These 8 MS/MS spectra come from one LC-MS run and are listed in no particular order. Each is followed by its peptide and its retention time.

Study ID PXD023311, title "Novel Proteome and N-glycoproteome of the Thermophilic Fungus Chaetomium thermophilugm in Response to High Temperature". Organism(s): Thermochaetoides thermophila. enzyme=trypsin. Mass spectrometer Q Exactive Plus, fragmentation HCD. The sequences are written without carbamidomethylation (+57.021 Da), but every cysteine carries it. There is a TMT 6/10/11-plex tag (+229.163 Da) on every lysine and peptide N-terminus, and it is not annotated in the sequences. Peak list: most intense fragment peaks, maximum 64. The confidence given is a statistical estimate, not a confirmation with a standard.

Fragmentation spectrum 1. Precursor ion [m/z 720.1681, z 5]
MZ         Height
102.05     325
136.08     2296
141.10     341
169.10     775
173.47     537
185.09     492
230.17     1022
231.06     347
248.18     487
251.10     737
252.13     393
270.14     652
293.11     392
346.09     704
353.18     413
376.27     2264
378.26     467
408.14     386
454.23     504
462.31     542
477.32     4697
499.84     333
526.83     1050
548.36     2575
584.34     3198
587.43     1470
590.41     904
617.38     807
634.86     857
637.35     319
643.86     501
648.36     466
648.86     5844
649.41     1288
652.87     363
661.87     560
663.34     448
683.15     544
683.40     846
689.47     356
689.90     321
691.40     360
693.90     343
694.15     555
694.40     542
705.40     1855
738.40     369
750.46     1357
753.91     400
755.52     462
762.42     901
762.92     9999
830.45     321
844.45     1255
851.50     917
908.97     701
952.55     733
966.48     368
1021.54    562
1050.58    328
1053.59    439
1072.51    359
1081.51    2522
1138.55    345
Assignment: KPAPAEDEIDYEDDDLPATTTTTTATK
How sure: high
Competing matches: none close
What each peak is: b(10)++ (762.92); b(8)++ (648.86); y(2) (477.32); b(7)++ (584.34); y(3) (548.36); b(15)++ (1081.51); imm. Y (136.08); y(1) (376.27); b(9)++ (705.40); b(1) (587.43); y(5) (750.46); y(4) (649.41); b(11)++ (844.45); b(6)++ (526.83); tag ion (230.17); y(6) (851.50); int. PA (169.10); y(7) (952.55); int. DDD (346.09); b(12)++ (908.97); int. PAT (270.14); y(11)++ (661.87); b(5)++ (462.31); b(3)++ (378.26); b(3) (755.52); y(8) (1053.59); b(10)-H2O++ (753.91); int. PAT-H2O (252.13); int. YE (293.11); int. DYE (408.14); b(13)++ (966.48); y(11)-H2O++ (652.87); b(15)-H2O++ (1072.51); int. DD (231.06); int. PA-CO (141.10); imm. E (102.05)
RT: 19.9 min

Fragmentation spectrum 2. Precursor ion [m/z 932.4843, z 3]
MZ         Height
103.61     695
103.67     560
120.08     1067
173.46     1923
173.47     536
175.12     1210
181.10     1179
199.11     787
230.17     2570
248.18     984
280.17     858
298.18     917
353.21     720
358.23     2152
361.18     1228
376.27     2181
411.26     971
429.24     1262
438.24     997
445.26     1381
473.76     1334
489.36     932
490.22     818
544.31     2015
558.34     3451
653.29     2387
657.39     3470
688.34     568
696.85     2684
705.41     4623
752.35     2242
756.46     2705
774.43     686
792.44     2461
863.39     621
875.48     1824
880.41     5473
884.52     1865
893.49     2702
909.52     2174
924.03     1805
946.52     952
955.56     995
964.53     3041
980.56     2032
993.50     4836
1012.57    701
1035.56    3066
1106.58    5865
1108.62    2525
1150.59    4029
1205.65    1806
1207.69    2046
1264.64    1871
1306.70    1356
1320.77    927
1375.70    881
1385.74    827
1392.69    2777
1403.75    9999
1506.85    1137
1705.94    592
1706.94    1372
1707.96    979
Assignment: SQIFSTAADNQPTVLIQVYEGER
How sure: high
Competing matches: none close
What each peak is: y(12) (1403.75); y(9) (1106.58); y(7) (880.41); y(8) (993.50); b(4) (705.41); b(9) (1150.59); b(3) (558.34); b(8) (1035.56); b(7) (964.53); b(11) (1392.69); b(6) (893.49); tag ion (230.17); b(5) (792.44); y(5) (653.29); y(6) (752.35); b(10) (1264.64); b(6)-H2O (875.48); y(10) (1205.65); b(2) (445.26); y(11) (1306.70); y(3) (361.18); y(1) (175.12); y(3)++ (181.10); imm. F (120.08); int. PTVL (411.26); b(7)-H2O (946.52); int. PTV (298.18); int. PTV-H2O (280.17); y(12)-H2O (1385.74); y(4) (490.22); int. PT (199.11); b(5)-H2O (774.43); y(7)-NH3 (863.39)
RT: 31.7 min

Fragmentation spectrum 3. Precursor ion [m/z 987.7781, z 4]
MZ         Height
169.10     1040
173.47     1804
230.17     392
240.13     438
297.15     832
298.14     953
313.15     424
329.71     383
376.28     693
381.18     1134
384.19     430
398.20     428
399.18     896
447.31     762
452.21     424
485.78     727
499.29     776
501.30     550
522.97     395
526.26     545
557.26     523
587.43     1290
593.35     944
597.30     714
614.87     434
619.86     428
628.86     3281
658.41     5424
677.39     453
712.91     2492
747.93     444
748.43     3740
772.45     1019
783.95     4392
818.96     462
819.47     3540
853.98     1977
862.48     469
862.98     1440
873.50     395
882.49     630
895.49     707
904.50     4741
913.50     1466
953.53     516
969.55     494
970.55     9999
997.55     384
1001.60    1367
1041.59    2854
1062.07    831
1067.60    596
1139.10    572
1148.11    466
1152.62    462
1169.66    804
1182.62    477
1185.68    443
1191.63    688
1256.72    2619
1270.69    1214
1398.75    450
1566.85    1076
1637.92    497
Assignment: KPSTEPSAPAAAASTPAETASPAQTQAPTNPNAK
How sure: high
Competing matches: none close
What each peak is: y(7) (970.55); y(4) (658.41); b(15)-H2O++ (904.50); b(12)++ (783.95); b(11)++ (748.43); b(13)++ (819.47); b(8)++ (628.86); y(8) (1041.59); b(8) (1256.72); b(10)++ (712.91); b(14)-H2O++ (853.98); b(15)++ (913.50); b(14)++ (862.98); b(5) (1001.60); b(1) (587.43); y(10) (1270.69); int. AP (169.10); y(5) (772.45); int. PAE (298.14); b(7)++ (593.35); int. TPAE (399.18); int. PAQ (297.15); b(18)++ (1062.07); y(2) (447.31); y(7)++ (485.78); int. PAQTQA (597.30); y(1) (376.28); b(21)++ (1191.63); b(20)-H2O++ (1139.10); b(5)++ (501.30); int. PAQTQ (526.26); int. PAETAS (557.26); y(7)-NH3 (953.53); b(13) (1637.92); b(21)-H2O++ (1182.62); b(20)++ (1148.11); y(9)-NH3 (1152.62); b(9)++ (677.39); y(11) (1398.75); b(7) (1185.68); int. APA (240.13); int. SPAQ (384.19); b(8)-H2O++ (619.86); int. PAQT (398.20); int. PTN (313.15); y(6) (873.50); tag ion (230.17); b(17)++ (997.55); y(4)++ (329.71)
RT: 13.4 min

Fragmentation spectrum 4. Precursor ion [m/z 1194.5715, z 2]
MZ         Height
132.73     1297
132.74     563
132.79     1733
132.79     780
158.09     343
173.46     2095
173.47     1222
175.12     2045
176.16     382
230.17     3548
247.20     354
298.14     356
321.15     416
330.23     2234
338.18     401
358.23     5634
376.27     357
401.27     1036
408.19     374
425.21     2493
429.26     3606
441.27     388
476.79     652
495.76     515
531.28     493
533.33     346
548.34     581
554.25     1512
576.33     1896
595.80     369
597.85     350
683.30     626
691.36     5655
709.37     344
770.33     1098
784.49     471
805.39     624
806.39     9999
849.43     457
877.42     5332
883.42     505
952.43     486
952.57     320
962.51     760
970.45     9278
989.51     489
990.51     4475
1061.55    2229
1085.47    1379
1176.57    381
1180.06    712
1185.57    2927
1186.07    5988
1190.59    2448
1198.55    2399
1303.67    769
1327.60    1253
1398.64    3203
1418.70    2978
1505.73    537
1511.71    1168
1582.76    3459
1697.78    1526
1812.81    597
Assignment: QAFDDAIAELDSLSEESYR
How sure: high
Competing matches: none close
What each peak is: b(5) (806.39); y(8) (970.45); precursor-NH3++ (1186.07); b(4) (691.36); b(1) (358.23); b(6) (877.42); b(7) (990.51); b(2) (429.26); tag ion (230.17); y(14) (1582.76); y(12) (1398.64); b(11) (1418.70); precursor-H2O++ (1185.57); y(3) (425.21); b(9) (1190.59); y(10) (1198.55); a(1) (330.23); b(8) (1061.55); y(1) (175.12); b(3) (576.33); y(15) (1697.78); y(4) (554.25); y(9) (1085.47); y(11) (1327.60); y(13) (1511.71); y(6) (770.33); a(2) (401.27); b(10) (1303.67); a(7) (962.51); y(5) (683.30); y(16) (1812.81); a(3) (548.34); b(12) (1505.73); y(7) (883.42); y(8)-H2O (952.43); a(6) (849.43); y(2)-NH3 (321.15); y(2) (338.18); y(3)-NH3 (408.19); y(1)-NH3 (158.09)
RT: 35.6 min

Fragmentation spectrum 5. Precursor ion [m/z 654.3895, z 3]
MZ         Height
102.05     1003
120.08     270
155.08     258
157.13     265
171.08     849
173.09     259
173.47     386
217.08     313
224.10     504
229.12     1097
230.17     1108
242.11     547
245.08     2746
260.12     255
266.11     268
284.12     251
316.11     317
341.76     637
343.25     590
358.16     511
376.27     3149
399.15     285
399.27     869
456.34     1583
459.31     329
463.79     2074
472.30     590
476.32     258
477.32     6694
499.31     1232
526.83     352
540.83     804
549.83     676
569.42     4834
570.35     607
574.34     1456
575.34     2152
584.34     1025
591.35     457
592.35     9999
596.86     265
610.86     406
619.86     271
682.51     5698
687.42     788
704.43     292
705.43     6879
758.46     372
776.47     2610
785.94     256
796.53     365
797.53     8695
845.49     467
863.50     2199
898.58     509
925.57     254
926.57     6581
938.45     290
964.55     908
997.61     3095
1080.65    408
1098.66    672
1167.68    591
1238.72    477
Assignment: ILLLDEATSALDTK
How sure: high
Competing matches: none close
What each peak is: y(3) (592.35); b(5) (797.53); y(4) (705.43); y(2) (477.32); b(6) (926.57); b(4) (682.51); b(3) (569.42); y(1) (376.27); b(7) (997.61); int. DE (245.08); y(5) (776.47); y(6) (863.50); b(2) (456.34); y(3)-H2O (574.34); tag ion (230.17); int. LD (229.12); imm. E (102.05); y(7) (964.55); y(4)-H2O (687.42); b(8) (1098.66); b(9)-H2O (1167.68); b(1) (343.25); int. ATS-H2O (242.11); int. LDE (358.16); a(6) (898.58); b(10)-H2O (1238.72); y(6)-H2O (845.49); b(8)-H2O (1080.65); y(5)-H2O (758.46); y(2)-H2O (459.31); int. DEA (316.11); int. DT (217.08); int. AT (173.09); int. AT-H2O (155.08); int. ATS (260.12)
RT: 34.4 min

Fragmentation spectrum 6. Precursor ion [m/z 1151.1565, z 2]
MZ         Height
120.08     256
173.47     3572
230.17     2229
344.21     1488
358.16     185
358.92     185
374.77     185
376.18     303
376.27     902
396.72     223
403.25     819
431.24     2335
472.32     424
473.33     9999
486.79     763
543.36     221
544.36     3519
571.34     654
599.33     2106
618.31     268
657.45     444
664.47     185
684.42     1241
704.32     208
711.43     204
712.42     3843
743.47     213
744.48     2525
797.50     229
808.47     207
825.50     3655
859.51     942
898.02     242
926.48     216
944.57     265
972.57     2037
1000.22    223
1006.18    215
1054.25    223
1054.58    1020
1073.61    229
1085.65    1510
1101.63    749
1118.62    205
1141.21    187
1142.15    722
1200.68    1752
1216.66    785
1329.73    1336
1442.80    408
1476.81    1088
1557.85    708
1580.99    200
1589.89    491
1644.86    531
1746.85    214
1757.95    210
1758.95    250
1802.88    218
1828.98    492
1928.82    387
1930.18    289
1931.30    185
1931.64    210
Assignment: NSPAIIFIDEIDSIAPK
How sure: high
Competing matches: none close
What each peak is: y(2) (473.33); b(5) (712.42); b(6) (825.50); y(3) (544.36); y(5) (744.48); b(2) (431.24); tag ion (230.17); b(4) (599.33); b(7) (972.57); b(9) (1200.68); b(8) (1085.65); b(1) (344.21); b(10) (1329.73); a(5) (684.42); y(11) (1476.81); y(6) (859.51); y(1) (376.27); a(2) (403.25); y(9) (1216.66); y(8) (1101.63); precursor-H2O++ (1142.15); a(4) (571.34); b(13) (1644.86); b(15) (1828.98); y(12) (1589.89); y(4) (657.45); b(11) (1442.80); int. FID (376.18); a(7) (944.57); imm. F (120.08); b(14) iso1 (1758.95); a(6) (797.50); b(14) (1757.95); b(6)-NH3 (808.47); int. IDE (358.16)
RT: 36.7 min

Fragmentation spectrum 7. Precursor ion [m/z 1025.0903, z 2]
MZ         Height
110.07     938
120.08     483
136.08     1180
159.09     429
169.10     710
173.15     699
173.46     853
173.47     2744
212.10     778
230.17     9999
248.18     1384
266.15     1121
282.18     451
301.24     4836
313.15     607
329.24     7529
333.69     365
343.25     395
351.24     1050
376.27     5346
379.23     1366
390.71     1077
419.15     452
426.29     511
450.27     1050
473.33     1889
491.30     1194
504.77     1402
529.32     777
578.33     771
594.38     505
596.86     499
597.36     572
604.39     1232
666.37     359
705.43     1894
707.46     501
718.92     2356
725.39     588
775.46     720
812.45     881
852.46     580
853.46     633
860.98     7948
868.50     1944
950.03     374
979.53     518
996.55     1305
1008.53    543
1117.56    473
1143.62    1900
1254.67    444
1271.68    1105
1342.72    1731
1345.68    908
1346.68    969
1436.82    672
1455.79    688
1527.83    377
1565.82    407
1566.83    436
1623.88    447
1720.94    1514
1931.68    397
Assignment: VPPAIAQFQYTLDK
How sure: high
Competing matches: none close
What each peak is: tag ion (230.17); y(13)++ (860.98); b(1) (329.24); y(1) (376.27); a(1) (301.24); y(5) (868.50); y(7) (1143.62); y(4) (705.43); y(9) (1342.72); y(13) (1720.94); int. PPAI (379.23); y(6) (996.55); y(3) (604.39); y(2) (491.30); imm. Y (136.08); int. PPA (266.15); y(8) (1271.68); int. PPAIA (450.27); y(12)++ (812.45); int. PPAIAQ (578.33); int. PA (169.10); y(10) (1455.79); y(13)-NH3++ (852.46); y(6)-NH3 (979.53); b(2) (426.29); b(4) (594.38); b(5) (707.46); imm. F (120.08); int. PAI (282.18); y(12) (1623.88)
RT: 32.6 min

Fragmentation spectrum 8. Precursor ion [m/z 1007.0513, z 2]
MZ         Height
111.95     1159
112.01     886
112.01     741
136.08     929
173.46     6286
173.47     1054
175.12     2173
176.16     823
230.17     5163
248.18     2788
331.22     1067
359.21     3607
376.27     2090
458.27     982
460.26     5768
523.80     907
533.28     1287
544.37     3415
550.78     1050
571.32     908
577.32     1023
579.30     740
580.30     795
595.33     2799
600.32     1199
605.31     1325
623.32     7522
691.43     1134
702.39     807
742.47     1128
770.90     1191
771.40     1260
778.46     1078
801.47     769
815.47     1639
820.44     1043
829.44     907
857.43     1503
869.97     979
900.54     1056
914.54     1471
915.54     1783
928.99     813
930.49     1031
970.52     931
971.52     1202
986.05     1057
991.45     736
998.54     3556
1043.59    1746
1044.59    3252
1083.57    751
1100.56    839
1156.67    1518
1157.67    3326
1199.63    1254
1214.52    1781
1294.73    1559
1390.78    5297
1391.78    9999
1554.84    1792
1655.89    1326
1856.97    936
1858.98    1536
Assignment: ETYPHLEVIGGNVVTR
How sure: high
Competing matches: none close
What each peak is: b(3) (623.32); b(2) (460.26); y(13) (1390.78); tag ion (230.17); b(1) (359.21); precursor-NH3++ (998.54); a(3) (595.33); y(1) (175.12); y(10) (1043.59); y(8) (815.47); y(11) (1156.67); b(5) (857.43); y(9) (914.54); b(3)-H2O (605.31); a(1) (331.22); b(6) (970.52); imm. Y (136.08); y(5)-NH3 (571.32); a(5) (829.44); y(7) (702.39)
RT: 21.4 min